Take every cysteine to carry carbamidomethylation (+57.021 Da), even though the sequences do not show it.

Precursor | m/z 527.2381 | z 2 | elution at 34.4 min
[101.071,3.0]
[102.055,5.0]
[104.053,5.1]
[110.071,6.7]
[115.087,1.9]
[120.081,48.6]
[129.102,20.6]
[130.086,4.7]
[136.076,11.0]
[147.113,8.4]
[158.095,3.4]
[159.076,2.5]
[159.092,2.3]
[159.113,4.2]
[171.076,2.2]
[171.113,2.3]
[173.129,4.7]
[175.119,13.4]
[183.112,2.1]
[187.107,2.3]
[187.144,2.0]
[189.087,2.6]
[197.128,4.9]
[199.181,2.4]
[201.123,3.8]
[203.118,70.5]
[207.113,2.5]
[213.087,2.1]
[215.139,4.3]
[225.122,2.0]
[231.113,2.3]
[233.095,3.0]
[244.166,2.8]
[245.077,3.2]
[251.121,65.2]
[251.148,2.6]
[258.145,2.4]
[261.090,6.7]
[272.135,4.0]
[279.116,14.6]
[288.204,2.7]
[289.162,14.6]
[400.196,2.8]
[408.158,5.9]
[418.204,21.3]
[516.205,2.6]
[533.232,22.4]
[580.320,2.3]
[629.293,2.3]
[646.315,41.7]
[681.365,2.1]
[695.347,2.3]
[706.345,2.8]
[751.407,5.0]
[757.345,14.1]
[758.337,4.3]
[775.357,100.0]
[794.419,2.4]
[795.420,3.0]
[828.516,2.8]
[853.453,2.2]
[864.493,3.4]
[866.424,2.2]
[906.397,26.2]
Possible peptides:
#1 FMELDENR, secure
Formula: C44H68N12O16S; Calculated mass: 1052.4597 Da; Explained intensity: 66%; Observed mass: 1052.462 Da
Assigned peaks:
775.357,y_6
251.121,a_2
120.081,imm(F)
646.315,y_5
906.397,y_7
533.232,y_4
418.204,y_3
279.116,b_2
289.162,y_2
757.345,y_6-H2O
175.119,y_1
261.090,int. ME
408.158,b_3
104.053,imm(M)
102.055,imm(E)
758.337,y_6-NH3
272.135,y_2-NH3
158.095,y_1-NH3
245.077,int. DE
233.095,int. ME-CO
400.196,y_3-H2O
516.205,y_4-NH3
629.293,y_5-NH3

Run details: Protease for the digest: trypsin. The peptides were measured on Orbitrap Fusion Lumos.